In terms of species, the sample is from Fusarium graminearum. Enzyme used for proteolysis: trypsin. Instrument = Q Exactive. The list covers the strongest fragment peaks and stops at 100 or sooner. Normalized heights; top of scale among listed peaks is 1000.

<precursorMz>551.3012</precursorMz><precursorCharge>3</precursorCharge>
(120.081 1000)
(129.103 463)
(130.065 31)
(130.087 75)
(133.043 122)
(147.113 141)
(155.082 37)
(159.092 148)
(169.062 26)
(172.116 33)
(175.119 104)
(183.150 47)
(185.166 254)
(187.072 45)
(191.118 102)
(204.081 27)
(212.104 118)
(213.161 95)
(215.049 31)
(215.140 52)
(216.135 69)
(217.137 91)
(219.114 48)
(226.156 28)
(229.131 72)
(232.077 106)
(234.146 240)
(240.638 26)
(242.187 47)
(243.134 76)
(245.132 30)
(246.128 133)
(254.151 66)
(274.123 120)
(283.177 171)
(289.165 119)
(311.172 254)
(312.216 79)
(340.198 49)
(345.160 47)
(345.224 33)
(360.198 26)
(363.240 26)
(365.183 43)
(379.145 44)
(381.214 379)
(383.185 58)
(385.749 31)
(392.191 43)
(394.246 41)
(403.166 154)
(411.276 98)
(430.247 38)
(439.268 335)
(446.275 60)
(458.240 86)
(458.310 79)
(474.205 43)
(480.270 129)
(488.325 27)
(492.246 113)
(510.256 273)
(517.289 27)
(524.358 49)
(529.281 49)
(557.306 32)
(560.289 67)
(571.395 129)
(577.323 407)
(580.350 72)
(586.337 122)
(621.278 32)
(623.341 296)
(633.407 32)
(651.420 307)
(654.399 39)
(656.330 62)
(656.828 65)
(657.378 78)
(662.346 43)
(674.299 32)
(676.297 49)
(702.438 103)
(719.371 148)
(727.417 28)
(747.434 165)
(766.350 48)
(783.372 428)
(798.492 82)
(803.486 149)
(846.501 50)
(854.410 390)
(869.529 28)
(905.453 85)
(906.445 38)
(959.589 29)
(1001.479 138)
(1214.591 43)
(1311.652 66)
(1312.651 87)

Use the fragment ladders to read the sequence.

The 3+ precursor ion, m/z 551.3012, has neutral mass 1650.882 Da.

Series: y; read from: C-terminus; start: water plus a proton (19.018):
y1 147.113: +128.095 = K
y2 234.146: +87.033 = S
y3 381.214: +147.068 = F
y4 510.256: +129.042 = E
y5 623.341: +113.085 = L/I
y6 783.372: +160.031 = C(+57.02)
y7 854.410: +71.038 = A
y8 1001.479: +147.069 = F
y ion 1214.591: +213.112 = a gap, perhaps G + R, or N + V
y ion 1311.652: +97.061 = P
Delta (MH+ - last y): 340.24 = a gap, left open

Stepping through the b ions from the N-terminus, beginning from a proton (1.007):
b2 213.161: +212.154 = a gap, perhaps L/I + V
b ion 651.420: +438.259 = a gap, left open
b ion 798.492: +147.072 = F
b ion 869.529: +71.037 = A

Joining the ladders at b 213.161 and y 1311.652: 128.08 = K

Together the steps give <212.154>KP<213.112>FAC[Carbamidomethyl]LEFSK, with each open stretch written as its mass. Each L may be isoleucine.

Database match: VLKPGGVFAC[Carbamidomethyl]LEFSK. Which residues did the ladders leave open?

VL accounts for the 212.154 gap (calc. 212.152).
GGV accounts for the 213.112 gap (calc. 213.111).
Its calculated mass is 1650.880 Da, and the precursor gives 1650.882.

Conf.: very strong
Labelled peaks:
m/z 147.11: y1
m/z 234.15: y2
m/z 381.21: y3
m/z 510.26: y4
m/z 623.34: y5
m/z 783.37: y6
m/z 392.19: y6++
m/z 854.41: y7
m/z 1001.48: y8
m/z 1214.59: y11
m/z 1311.65: y12
m/z 656.33: y12++
m/z 213.16: b2
m/z 651.42: b7
m/z 798.49: b8
m/z 869.53: b9
m/z 129.10: y1-H2O
m/z 130.09: y1-NH3
m/z 216.14: y2-H2O
m/z 492.25: y4-H2O
m/z 766.35: y6-NH3
m/z 383.19: y6-H2O++
m/z 633.41: b7-H2O
m/z 185.17: a2
m/z 155.08: PG internal
m/z 191.12: FA-CO internal
m/z 204.08: AC[Carbamidomethyl]-CO internal
m/z 212.10: PGG internal
m/z 215.14: LE-CO internal
m/z 219.11: FA internal
m/z 226.16: KP internal
m/z 232.08: AC[Carbamidomethyl] internal
m/z 242.19: LK internal
m/z 243.13: LE internal
m/z 246.13: C[Carbamidomethyl]L-CO internal
m/z 274.12: C[Carbamidomethyl]L internal
m/z 283.18: KPG internal
m/z 311.17: PGGV internal
m/z 340.20: KPGG internal
m/z 345.16: AC[Carbamidomethyl]L internal
m/z 379.15: FAC[Carbamidomethyl] internal
m/z 403.17: C[Carbamidomethyl]LE internal
m/z 458.24: PGGVF internal
m/z 474.21: AC[Carbamidomethyl]LE internal
m/z 529.28: PGGVFA internal
m/z 120.08: imm F
m/z 133.04: imm C(cam)
m/z 656.83: y12++ isotope
m/z 1312.65: y12 isotope